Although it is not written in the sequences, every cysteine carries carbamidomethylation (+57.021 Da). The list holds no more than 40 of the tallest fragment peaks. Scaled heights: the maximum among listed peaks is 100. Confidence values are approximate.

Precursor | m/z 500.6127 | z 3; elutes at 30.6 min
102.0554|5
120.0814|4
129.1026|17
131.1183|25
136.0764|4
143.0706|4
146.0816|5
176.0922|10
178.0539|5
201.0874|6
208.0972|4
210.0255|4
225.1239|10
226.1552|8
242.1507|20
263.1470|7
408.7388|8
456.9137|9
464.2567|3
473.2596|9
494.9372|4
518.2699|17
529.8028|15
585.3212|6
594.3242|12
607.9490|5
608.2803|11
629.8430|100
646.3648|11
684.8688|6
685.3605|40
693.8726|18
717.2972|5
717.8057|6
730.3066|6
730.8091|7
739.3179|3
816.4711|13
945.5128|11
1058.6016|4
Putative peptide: LQAEIEGLKGQRAS
Probability correct: 99%
PTMs: none; Chemical formula: C63H110N20O22; Theoretical neutral mass: 1498.8104 Da; Explained intensity: 68%; Bonds covered: 8 of 13; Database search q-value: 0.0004; Source protein: Keratin, type II cytoskeletal 8 (KRT8, P05787); Protein positions: 317-330; Species: Homo sapiens; Residues whose order the peaks leave open: G7-L8, G10-S14
Fragment matches:
- E immonium, 102.0554
- AE internal, 201.0874
- b(2)-NH3, 225.1239
- b(2), 242.1507
- y(8)^2, 408.7388
- y(9)-H2O^2, 464.2567
- y(9)^2, 473.2596
- prec-NH3^3, 494.9372
- y(5), 518.2699
- y(10)^2, 529.8028
- y(11)-H2O^2, 585.3212
- y(11)^2, 594.3242
- y(12)^2, 629.8430
- y(6), 646.3648
- y(13)-H2O^2, 684.8688
- y(13)-NH3^2, 685.3605
- y(13)^2, 693.8726
- y(8), 816.4711
- y(9), 945.5128
- y(10), 1058.6016

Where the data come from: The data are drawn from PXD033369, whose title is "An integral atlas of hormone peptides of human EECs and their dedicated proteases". The analysed material came from Homo sapiens. Experimental condition: genotype: wild type. The analysis was done without digesting the sample with a protease. Mass spectrometer used: Orbitrap Exploris 480.